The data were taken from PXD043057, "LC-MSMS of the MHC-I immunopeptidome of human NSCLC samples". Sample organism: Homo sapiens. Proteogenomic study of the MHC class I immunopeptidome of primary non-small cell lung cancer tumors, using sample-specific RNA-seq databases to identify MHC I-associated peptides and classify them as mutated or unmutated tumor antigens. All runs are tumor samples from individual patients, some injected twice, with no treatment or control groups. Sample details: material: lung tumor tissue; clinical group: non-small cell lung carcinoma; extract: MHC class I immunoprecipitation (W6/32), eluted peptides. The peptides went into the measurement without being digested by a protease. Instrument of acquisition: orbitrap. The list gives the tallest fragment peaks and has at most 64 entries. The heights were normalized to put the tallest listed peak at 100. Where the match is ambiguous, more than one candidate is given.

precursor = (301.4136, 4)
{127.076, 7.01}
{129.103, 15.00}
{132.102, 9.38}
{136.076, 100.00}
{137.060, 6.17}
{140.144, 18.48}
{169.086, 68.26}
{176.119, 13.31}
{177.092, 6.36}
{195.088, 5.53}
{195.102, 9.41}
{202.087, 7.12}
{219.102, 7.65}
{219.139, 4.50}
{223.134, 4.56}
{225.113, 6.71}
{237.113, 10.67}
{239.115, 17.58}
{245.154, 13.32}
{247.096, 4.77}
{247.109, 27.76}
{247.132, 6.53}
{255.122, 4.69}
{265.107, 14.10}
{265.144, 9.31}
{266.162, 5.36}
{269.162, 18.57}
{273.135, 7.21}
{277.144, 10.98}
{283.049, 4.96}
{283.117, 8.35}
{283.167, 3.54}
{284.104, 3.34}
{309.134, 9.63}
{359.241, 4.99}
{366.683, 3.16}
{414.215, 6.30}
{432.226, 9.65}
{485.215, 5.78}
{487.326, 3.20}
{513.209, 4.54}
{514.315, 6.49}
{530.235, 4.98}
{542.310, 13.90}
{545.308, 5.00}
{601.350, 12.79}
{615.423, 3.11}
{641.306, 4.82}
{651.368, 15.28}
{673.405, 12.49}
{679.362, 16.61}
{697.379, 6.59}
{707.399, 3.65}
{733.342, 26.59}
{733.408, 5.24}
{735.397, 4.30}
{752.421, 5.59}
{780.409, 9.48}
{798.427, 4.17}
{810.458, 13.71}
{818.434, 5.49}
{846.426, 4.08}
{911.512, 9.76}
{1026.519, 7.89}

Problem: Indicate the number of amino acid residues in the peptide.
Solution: Residue count: 9.

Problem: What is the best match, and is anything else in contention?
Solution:
#1 QYTHKIYHL 0.99

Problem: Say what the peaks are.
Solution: 132.102 -> y1; 269.162 -> y2; 432.226 -> y3; 545.308 -> y4; 673.405 -> y5; 810.458 -> y6; 911.512 -> y7; 530.235 -> b4; 414.215 -> y3-H2O; 513.209 -> b4-NH3; 641.306 -> b5-NH3; 542.310 -> int(HKIY); 136.076 -> imm. Y

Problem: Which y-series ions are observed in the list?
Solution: y1, y2, y3, y4, y5, y6 and y7.

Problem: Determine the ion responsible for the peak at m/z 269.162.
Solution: Peak m/z 269.162 -> y2: the last 2 residues (HL), charge 1+.